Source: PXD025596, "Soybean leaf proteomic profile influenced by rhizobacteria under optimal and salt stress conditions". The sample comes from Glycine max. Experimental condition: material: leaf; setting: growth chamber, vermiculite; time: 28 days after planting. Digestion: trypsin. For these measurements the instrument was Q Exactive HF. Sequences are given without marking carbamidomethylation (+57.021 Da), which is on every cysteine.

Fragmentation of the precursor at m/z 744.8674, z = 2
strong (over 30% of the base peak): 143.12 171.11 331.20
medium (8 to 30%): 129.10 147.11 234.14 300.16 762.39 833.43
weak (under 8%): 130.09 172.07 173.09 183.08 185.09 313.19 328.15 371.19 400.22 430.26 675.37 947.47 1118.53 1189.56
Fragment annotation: y1 (147.11) | y2 (234.14) | y3 (331.20) | y4 (430.26) | y7 (675.37) | y8 (762.39) | y9 (833.43) | y10 (947.47) | y12 (1118.53) | y13 (1189.56) | b2 (171.11) | b3 (300.16) | b4 (371.19) | y1-H2O (129.10) | y1-NH3 (130.09) | y3-H2O (313.19) | a2 (143.12) | int GN (172.07) | int PS (185.09)
Assignment: AVEAGNNASSSAVPSK - confident, 99%
PTMs: none; Chemical formula: C60H101N19O25; Mass error: -0.9 ppm; Backbone bonds with an ion: 11 of 15; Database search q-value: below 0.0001